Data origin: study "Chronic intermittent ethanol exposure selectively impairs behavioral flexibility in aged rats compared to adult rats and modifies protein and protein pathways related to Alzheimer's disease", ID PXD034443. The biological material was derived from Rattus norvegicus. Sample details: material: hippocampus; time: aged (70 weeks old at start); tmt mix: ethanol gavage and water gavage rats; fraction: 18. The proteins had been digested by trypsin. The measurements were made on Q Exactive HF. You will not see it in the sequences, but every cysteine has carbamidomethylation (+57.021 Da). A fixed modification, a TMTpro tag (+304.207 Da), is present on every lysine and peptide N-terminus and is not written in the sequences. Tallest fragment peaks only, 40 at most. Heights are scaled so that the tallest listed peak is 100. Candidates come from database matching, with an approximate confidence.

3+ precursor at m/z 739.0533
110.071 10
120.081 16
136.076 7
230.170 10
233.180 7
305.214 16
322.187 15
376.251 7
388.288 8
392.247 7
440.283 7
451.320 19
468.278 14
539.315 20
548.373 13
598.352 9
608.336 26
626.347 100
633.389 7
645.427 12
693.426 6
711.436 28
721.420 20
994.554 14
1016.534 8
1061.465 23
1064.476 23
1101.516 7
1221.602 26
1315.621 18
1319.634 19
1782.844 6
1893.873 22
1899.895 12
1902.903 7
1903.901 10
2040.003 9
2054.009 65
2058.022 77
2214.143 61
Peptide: SIQFVDWCPTGFK + a sodium ion in place of a proton (+21.982 Da) (site open) (possible, 40%)
Measured neutral mass: 2214.138 Da
Labelled peaks: {"451.32": "y1", "305.21": "cleaved tag", "120.08": "imm F", "1016.53": "b6", "392.25": "b1", "633.39": "b3"}